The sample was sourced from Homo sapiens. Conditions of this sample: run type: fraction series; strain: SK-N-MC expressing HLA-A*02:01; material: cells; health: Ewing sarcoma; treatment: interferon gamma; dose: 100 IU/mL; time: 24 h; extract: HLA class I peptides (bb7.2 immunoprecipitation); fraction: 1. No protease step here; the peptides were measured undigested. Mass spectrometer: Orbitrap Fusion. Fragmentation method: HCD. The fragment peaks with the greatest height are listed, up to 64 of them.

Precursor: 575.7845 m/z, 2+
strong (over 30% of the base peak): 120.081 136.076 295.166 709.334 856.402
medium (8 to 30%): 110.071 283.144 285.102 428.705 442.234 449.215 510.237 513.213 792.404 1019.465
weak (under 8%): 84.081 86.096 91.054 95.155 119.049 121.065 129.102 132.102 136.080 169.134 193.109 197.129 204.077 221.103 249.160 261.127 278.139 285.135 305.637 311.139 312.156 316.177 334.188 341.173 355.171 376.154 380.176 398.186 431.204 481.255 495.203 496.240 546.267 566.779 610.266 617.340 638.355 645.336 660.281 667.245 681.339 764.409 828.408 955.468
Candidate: HM[+15.9949]LDPVFYL
Estimated confidence: very high
Modifications: oxidation on M2
Monoisotopic mass: 1149.5529 Da
Error: +1.4 ppm
Backbone bonds with an ion: 7 of 8
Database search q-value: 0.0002
Protein match: Phospholipid-transporting ATPase VD (ATP10D, Q9P241)
Protein's organism: Homo sapiens
Observed mass: 1149.554 Da
What each peak is: L/I immonium (86.10); H immonium (110.07); F immonium (120.08); y1 (132.10); Y immonium (136.08); int. PV-CO (169.13); int. PV (197.13); b2-CH4SO (221.10); int. M[+15.9949]L (261.13); int. FY-CO (283.14); b2 (285.10); y2 (295.17); b5++ (305.64); int. FY (311.14); int. DPV (312.16); b3-CH4SO (334.19); b6++ (355.17); int. M[+15.9949]LD (376.15); b3-H2O (380.18); b3 (398.19); b7++ (428.71); y3 (442.23); b4-CH4SO (449.22); b4-H2O (495.20); b8++ (510.24); b4 (513.21); b5-CH4SO (546.27); p-H2O++ (566.78); b5 (610.27); y5 (638.36); b6-CH4SO (645.34); a6 (681.34); b6 (709.33); b7-CH4SO (792.40); a7 (828.41); b7 (856.40); b8-CH4SO (955.47); b8 (1019.47)